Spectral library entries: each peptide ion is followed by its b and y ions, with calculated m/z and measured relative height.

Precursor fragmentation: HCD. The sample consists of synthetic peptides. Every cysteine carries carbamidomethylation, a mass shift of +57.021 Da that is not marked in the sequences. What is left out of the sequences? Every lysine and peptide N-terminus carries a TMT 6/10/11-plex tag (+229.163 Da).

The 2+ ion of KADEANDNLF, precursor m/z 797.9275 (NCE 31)
mass: 166.0863 | i: 0.010 | ion: y1
mass: 279.1703 | i: 0.020 | ion: y2
mass: 487.2896 | i: 0.040 | ion: b5 2+
mass: 544.3110 | i: 0.080 | ion: b6 2+
mass: 587.4281 | i: 0.030 | ion: b1
mass: 601.8245 | i: 0.750 | ion: b7 2+
mass: 658.8459 | i: 1.000 | ion: b8 2+
mass: 715.3880 | i: 0.290 | ion: b9 2+
mass: 773.4922 | i: 0.050 | ion: b3
mass: 902.5347 | i: 0.020 | ion: b4
mass: 973.5718 | i: 0.020 | ion: b5
mass: 1087.6147 | i: 0.020 | ion: b6
mass: 1202.6417 | i: 0.040 | ion: b7
mass: 1316.6847 | i: 0.040 | ion: b8

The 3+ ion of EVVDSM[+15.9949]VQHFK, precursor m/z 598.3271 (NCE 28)
mass: 330.7052 | i: 0.615 | ion: y3 2+
mass: 359.2128 | i: 0.090 | ion: b1
mass: 376.2757 | i: 0.667 | ion: y1
mass: 394.7345 | i: 0.141 | ion: y4 2+
mass: 444.2687 | i: 0.128 | ion: y5 2+
mass: 458.2812 | i: 0.256 | ion: b2
mass: 517.7864 | i: 0.026 | ion: y6 2+
mass: 523.3442 | i: 1.000 | ion: y2
mass: 557.3496 | i: 0.128 | ion: b3
mass: 561.3024 | i: 0.526 | ion: y7 2+
mass: 635.8186 | i: 0.372 | ion: b9 2+
mass: 660.4031 | i: 0.872 | ion: y3
mass: 668.3500 | i: 0.192 | ion: y9 2+
mass: 672.3766 | i: 0.551 | ion: b4
mass: 709.3528 | i: 0.103 | ion: b10 2+
mass: 717.8843 | i: 0.103 | ion: y10 2+
mass: 759.4086 | i: 0.141 | ion: b5
mass: 788.4617 | i: 0.179 | ion: y4
mass: 887.5300 | i: 0.051 | ion: y5
mass: 906.4440 | i: 0.231 | ion: b6
mass: 1005.5124 | i: 0.115 | ion: b7
mass: 1133.5710 | i: 0.115 | ion: b8

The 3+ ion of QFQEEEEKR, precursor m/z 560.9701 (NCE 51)
mass: 120.0811 | i: 0.580 | ion: immonium F
mass: 175.1190 | i: 0.680 | ion: y1
mass: 266.6920 | i: 0.140 | ion: y2 2+
mass: 358.2288 | i: 1.000 | ion: b1
mass: 505.2972 | i: 0.380 | ion: b2
mass: 532.3768 | i: 0.060 | ion: y2
mass: 633.3558 | i: 0.220 | ion: b3
mass: 762.3984 | i: 0.130 | ion: b4
mass: 790.4620 | i: 0.030 | ion: y4
mass: 891.4410 | i: 0.070 | ion: b5
mass: 919.5046 | i: 0.020 | ion: y5
mass: 1020.4836 | i: 0.040 | ion: b6
mass: 1149.5261 | i: 0.030 | ion: b7

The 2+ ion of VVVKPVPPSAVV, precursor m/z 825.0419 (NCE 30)
mass: 217.1547 | i: 0.030 | ion: y2
mass: 329.2386 | i: 0.140 | ion: b1
mass: 428.3070 | i: 0.100 | ion: b2
mass: 472.2766 | i: 0.030 | ion: y5
mass: 527.3754 | i: 0.130 | ion: b3
mass: 540.8809 | i: 1.000 | ion: b6 2+
mass: 569.3293 | i: 0.990 | ion: y6
mass: 589.4073 | i: 0.080 | ion: b7 2+
mass: 681.4497 | i: 0.230 | ion: b9 2+
mass: 716.9683 | i: 0.670 | ion: b10 2+
mass: 765.4505 | i: 0.080 | ion: y8
mass: 766.5024 | i: 0.810 | ion: b11 2+
mass: 884.6334 | i: 0.220 | ion: b4
mass: 981.6861 | i: 0.030 | ion: b5
mass: 1080.7545 | i: 0.460 | ion: b6
mass: 1122.7084 | i: 0.040 | ion: y9
mass: 1221.7769 | i: 0.020 | ion: y10
mass: 1320.8452 | i: 0.030 | ion: y11
mass: 1432.9292 | i: 0.010 | ion: b10

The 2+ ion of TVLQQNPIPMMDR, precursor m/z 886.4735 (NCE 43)
mass: 175.1190 | i: 0.970 | ion: y1
mass: 290.1459 | i: 0.090 | ion: y2
mass: 331.2179 | i: 1.000 | ion: b1
mass: 421.1864 | i: 0.080 | ion: y3
mass: 430.2863 | i: 0.800 | ion: b2
mass: 543.3704 | i: 0.550 | ion: b3
mass: 649.2796 | i: 0.430 | ion: y5
mass: 671.4290 | i: 0.430 | ion: b4
mass: 799.4875 | i: 0.200 | ion: b5
mass: 859.4164 | i: 0.300 | ion: y7
mass: 913.5305 | i: 0.360 | ion: b6
mass: 973.4594 | i: 0.110 | ion: y8
mass: 1229.5765 | i: 0.080 | ion: y10
mass: 1342.6606 | i: 0.080 | ion: y11
mass: 1441.7290 | i: 0.090 | ion: y12

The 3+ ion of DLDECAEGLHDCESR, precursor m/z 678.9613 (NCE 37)
mass: 175.1190 | i: 0.360 | ion: y1
mass: 262.1510 | i: 0.480 | ion: y2
mass: 345.1971 | i: 0.240 | ion: b1
mass: 391.1936 | i: 0.060 | ion: y3
mass: 402.1587 | i: 0.840 | ion: y6 2+
mass: 458.2812 | i: 0.190 | ion: b2
mass: 458.7007 | i: 0.060 | ion: y7 2+
mass: 487.2114 | i: 0.120 | ion: y8 2+
mass: 551.2242 | i: 0.690 | ion: y4
mass: 551.7327 | i: 0.060 | ion: y9 2+
mass: 573.3082 | i: 1.000 | ion: b3
mass: 587.2513 | i: 0.030 | ion: y10 2+
mass: 666.2512 | i: 0.990 | ion: y5
mass: 685.3164 | i: 0.060 | ion: b10 2+
mass: 702.3508 | i: 0.810 | ion: b4
mass: 742.8299 | i: 0.070 | ion: b11 2+
mass: 803.3101 | i: 0.830 | ion: y6
mass: 822.8452 | i: 0.030 | ion: b12 2+
mass: 862.3814 | i: 0.540 | ion: b5
mass: 916.3942 | i: 0.130 | ion: y7
mass: 933.4185 | i: 0.320 | ion: b6
mass: 973.4156 | i: 0.530 | ion: y8
mass: 1062.4611 | i: 0.240 | ion: b7
mass: 1102.4583 | i: 0.230 | ion: y9
mass: 1119.4825 | i: 0.540 | ion: b8
mass: 1173.4954 | i: 0.120 | ion: y10
mass: 1232.5667 | i: 0.150 | ion: b9
mass: 1333.5260 | i: 0.030 | ion: y11

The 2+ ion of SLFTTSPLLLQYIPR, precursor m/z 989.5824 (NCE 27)
mass: 175.1190 | i: 0.070 | ion: y1
mass: 272.1717 | i: 0.660 | ion: y2
mass: 317.2022 | i: 0.610 | ion: b1
mass: 385.2558 | i: 0.140 | ion: y3
mass: 430.2863 | i: 0.960 | ion: b2
mass: 548.3191 | i: 0.180 | ion: y4
mass: 577.3547 | i: 1.000 | ion: b3
mass: 676.3777 | i: 0.200 | ion: y5
mass: 678.4024 | i: 0.560 | ion: b4
mass: 779.4501 | i: 0.520 | ion: b5
mass: 789.4617 | i: 0.200 | ion: y6
mass: 866.4821 | i: 0.700 | ion: b6
mass: 902.5458 | i: 0.090 | ion: y7
mass: 1076.6189 | i: 0.120 | ion: b8
mass: 1112.6826 | i: 0.660 | ion: y9
mass: 1189.7030 | i: 0.170 | ion: b9
mass: 1199.7147 | i: 0.340 | ion: y10
mass: 1300.7623 | i: 0.280 | ion: y11
mass: 1302.7871 | i: 0.110 | ion: b10
mass: 1401.8101 | i: 0.300 | ion: y12
mass: 1430.8456 | i: 0.070 | ion: b11
mass: 1548.8784 | i: 0.240 | ion: y13
mass: 1661.9625 | i: 0.080 | ion: y14
mass: 1706.9930 | i: 0.060 | ion: b13

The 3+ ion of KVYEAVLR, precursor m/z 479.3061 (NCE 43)
mass: 175.1190 | i: 0.490 | ion: y1
mass: 288.2030 | i: 0.070 | ion: y2
mass: 294.2177 | i: 0.110 | ion: b1 2+
mass: 343.7519 | i: 0.120 | ion: b2 2+
mass: 387.2714 | i: 0.040 | ion: y3
mass: 425.2836 | i: 0.280 | ion: b3 2+
mass: 458.3085 | i: 0.260 | ion: y4
mass: 489.8049 | i: 1.000 | ion: b4 2+
mass: 525.3234 | i: 0.460 | ion: b5 2+
mass: 574.8576 | i: 0.040 | ion: b6 2+
mass: 587.3511 | i: 0.100 | ion: y5
mass: 686.4965 | i: 0.030 | ion: b2
mass: 750.4145 | i: 0.150 | ion: y6
mass: 849.4828 | i: 0.190 | ion: y7
mass: 978.6024 | i: 0.090 | ion: b4
mass: 1049.6395 | i: 0.070 | ion: b5

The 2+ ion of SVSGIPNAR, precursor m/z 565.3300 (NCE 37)
mass: 175.1190 | i: 0.550 | ion: y1
mass: 229.1295 | i: 0.100 | ion: y4 2+
mass: 246.1561 | i: 0.100 | ion: y2
mass: 317.2022 | i: 0.380 | ion: b1
mass: 360.1990 | i: 0.020 | ion: y3
mass: 416.2707 | i: 0.190 | ion: b2
mass: 457.2518 | i: 0.330 | ion: y4
mass: 503.3027 | i: 0.150 | ion: b3
mass: 560.3242 | i: 1.000 | ion: b4
mass: 570.3358 | i: 0.040 | ion: y5
mass: 627.3573 | i: 0.120 | ion: y6
mass: 673.4082 | i: 0.900 | ion: b5
mass: 714.3893 | i: 0.290 | ion: y7
mass: 770.4610 | i: 0.010 | ion: b6
mass: 813.4577 | i: 0.190 | ion: y8
mass: 884.5039 | i: 0.100 | ion: b7
mass: 955.5410 | i: 0.110 | ion: b8

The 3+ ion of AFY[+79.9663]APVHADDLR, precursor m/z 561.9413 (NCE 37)
mass: 175.1190 | i: 0.270 | ion: y1
mass: 288.2030 | i: 1.000 | ion: y2
mass: 301.2073 | i: 0.120 | ion: b1
mass: 363.6801 | i: 0.260 | ion: y6 2+
mass: 403.2299 | i: 0.100 | ion: y3
mass: 448.2757 | i: 0.180 | ion: b2
mass: 518.2569 | i: 0.090 | ion: y4
mass: 548.2650 | i: 0.060 | ion: b7 2+
mass: 589.2940 | i: 0.290 | ion: y5
mass: 641.2969 | i: 0.020 | ion: b9 2+
mass: 691.3054 | i: 0.220 | ion: b3
mass: 692.3083 | i: 0.160 | ion: y11 2+
mass: 698.8104 | i: 0.090 | ion: b10 2+
mass: 726.3529 | i: 0.240 | ion: y6
mass: 762.3425 | i: 0.450 | ion: b4
mass: 825.4213 | i: 0.050 | ion: y7
mass: 859.3953 | i: 0.040 | ion: b5
mass: 922.4741 | i: 0.060 | ion: y8
mass: 958.4637 | i: 0.200 | ion: b6

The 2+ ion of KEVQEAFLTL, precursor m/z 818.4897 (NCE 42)
mass: 132.1019 | i: 0.030 | ion: y1
mass: 233.1496 | i: 0.090 | ion: y2
mass: 536.8238 | i: 1.000 | ion: b5 2+
mass: 572.3423 | i: 0.590 | ion: b6 2+
mass: 587.4281 | i: 0.040 | ion: b1
mass: 645.8765 | i: 0.080 | ion: b7 2+
mass: 716.4707 | i: 0.050 | ion: b2
mass: 815.5391 | i: 0.030 | ion: b3
mass: 943.5977 | i: 0.030 | ion: b4
mass: 1072.6403 | i: 0.060 | ion: b5
mass: 1143.6774 | i: 0.040 | ion: b6
mass: 1290.7458 | i: 0.010 | ion: b7

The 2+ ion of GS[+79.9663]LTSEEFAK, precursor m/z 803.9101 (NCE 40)
mass: 287.1917 | i: 0.820 | ion: b1
mass: 376.2757 | i: 1.000 | ion: y1
mass: 447.3128 | i: 0.590 | ion: y2
mass: 454.1900 | i: 0.090 | ion: b2
mass: 567.2741 | i: 0.020 | ion: b3
mass: 594.3813 | i: 0.410 | ion: y3
mass: 723.4238 | i: 0.200 | ion: y4
mass: 852.4664 | i: 0.080 | ion: y5
mass: 939.4985 | i: 0.140 | ion: y6
mass: 1040.5461 | i: 0.100 | ion: y7
mass: 1153.6302 | i: 0.070 | ion: y8

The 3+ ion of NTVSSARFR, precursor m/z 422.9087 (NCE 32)
mass: 175.1190 | i: 0.310 | ion: y1
mass: 275.1664 | i: 0.040 | ion: y4 2+
mass: 318.6824 | i: 0.050 | ion: y5 2+
mass: 322.1874 | i: 0.100 | ion: y2
mass: 344.2131 | i: 0.190 | ion: b1
mass: 362.1985 | i: 0.060 | ion: y6 2+
mass: 411.7327 | i: 0.050 | ion: y7 2+
mass: 445.2608 | i: 1.000 | ion: b2
mass: 462.2565 | i: 0.130 | ion: y8 2+
mass: 473.2694 | i: 0.210 | ion: b7 2+
mass: 478.2885 | i: 0.020 | ion: y3
mass: 544.3292 | i: 0.220 | ion: b3
mass: 546.8036 | i: 0.120 | ion: b8 2+
mass: 549.3256 | i: 0.020 | ion: y4
mass: 631.3613 | i: 0.090 | ion: b4
mass: 636.3576 | i: 0.050 | ion: y5
mass: 718.3933 | i: 0.060 | ion: b5
mass: 723.3896 | i: 0.180 | ion: y6
mass: 789.4304 | i: 0.030 | ion: b6
mass: 822.4581 | i: 0.040 | ion: y7
mass: 923.5057 | i: 0.040 | ion: y8